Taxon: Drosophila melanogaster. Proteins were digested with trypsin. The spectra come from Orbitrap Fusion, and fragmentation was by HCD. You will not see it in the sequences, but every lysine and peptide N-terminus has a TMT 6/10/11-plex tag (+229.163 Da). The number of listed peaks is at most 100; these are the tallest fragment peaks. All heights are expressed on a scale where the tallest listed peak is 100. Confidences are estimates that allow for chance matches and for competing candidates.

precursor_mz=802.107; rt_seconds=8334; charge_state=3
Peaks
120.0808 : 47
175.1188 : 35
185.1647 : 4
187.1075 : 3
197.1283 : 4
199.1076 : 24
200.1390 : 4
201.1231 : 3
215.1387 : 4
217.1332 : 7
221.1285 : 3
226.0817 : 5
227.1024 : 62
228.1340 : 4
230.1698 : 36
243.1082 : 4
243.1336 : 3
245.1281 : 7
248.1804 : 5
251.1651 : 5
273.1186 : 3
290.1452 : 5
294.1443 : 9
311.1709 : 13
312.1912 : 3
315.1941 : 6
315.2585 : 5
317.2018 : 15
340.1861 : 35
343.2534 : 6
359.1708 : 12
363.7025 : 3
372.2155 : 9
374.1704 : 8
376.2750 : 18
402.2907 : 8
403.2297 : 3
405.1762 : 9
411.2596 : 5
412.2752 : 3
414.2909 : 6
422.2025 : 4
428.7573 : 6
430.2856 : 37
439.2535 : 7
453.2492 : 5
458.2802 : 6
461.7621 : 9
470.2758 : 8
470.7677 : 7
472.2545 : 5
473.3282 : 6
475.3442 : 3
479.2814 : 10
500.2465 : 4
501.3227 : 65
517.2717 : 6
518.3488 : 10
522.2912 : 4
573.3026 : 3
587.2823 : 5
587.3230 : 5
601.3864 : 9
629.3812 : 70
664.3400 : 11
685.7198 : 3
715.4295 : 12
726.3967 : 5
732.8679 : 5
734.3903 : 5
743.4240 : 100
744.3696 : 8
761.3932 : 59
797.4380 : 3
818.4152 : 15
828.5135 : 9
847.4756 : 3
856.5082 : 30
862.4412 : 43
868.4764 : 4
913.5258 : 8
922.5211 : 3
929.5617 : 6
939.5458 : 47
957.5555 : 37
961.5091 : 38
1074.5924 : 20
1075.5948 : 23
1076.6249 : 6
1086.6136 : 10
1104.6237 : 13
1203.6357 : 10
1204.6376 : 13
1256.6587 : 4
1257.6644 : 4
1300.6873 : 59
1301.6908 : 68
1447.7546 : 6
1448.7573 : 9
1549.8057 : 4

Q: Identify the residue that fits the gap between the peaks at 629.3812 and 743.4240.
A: Peak-to-peak difference 114.0428; matches asparagine (N), residue mass 114.0429.

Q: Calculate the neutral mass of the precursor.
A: 2403.299 Da, from (m/z − 1.00728) × 3.

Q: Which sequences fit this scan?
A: SIAQNLTFPELVTPFNIDR
Posterior probability: 0.99
Alternatives: none

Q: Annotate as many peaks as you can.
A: 120.0808 [immonium F]; 175.1188 [y1]; 197.1283 [int(LT-H2O)]; 199.1076 [int(TP)]; 200.1390 [int(NL-CO)]; 201.1231 [int(VT)]; 215.1387 [int(LT)]; 217.1332 [int(FP-CO)]; 227.1024 [int(PE)]; 228.1340 [int(NL)]; 230.1698 [tag ion]; 243.1082 [int(QN)]; 243.1336 [int(EL)]; 245.1281 [int(FP)]; 273.1186 [y2-NH3]; 290.1452 [y2]; 317.2018 [b1]; 340.1861 [int(PEL)]; 359.1708 [int(PFN)]; 374.1704 [int(FPE)]; 402.2907 [a2]; 403.2297 [y3]; 411.2596 [int(LVTP)]; 412.2752 [b2-H2O]; 430.2856 [b2]; 439.2535 [int(PELV)]; 472.2545 [y8-H2O^2]; 473.3282 [a3]; 500.2465 [y4-NH3]; 501.3227 [b3]; 517.2717 [y4]; 587.2823 [int(PFNID)]; 601.3864 [a4]; 629.3812 [b4]; 664.3400 [y5]; 715.4295 [a5]; 726.3967 [b5-NH3]; 743.4240 [b5]; 744.3696 [y6-NH3]; 761.3932 [y6]; 828.5135 [a6]; 856.5082 [b6]; 862.4412 [y7]; 929.5617 [a7]; 939.5458 [b7-H2O]; 957.5555 [b7]; 961.5091 [y8]; 1074.5924 [y9]; 1075.5948 [y9 isotope]; 1076.6249 [a8]; 1086.6136 [b8-H2O]; 1104.6237 [b8]; 1203.6357 [y10]; 1204.6376 [y10 isotope]; 1300.6873 [y11]; 1301.6908 [y11 isotope]; 1447.7546 [y12]; 1448.7573 [y12 isotope]

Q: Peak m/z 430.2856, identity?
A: m/z 430.2856: b2, the first 2 residues (SI), charge 1+.

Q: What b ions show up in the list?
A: b1, b2, b3, b4, b5, b6, b7 and b8.

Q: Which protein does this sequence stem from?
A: DNA-directed RNA polymerase II subunit RPB1 (Polr2A, P04052), residues 375 to 393 (shared; other genes: 1).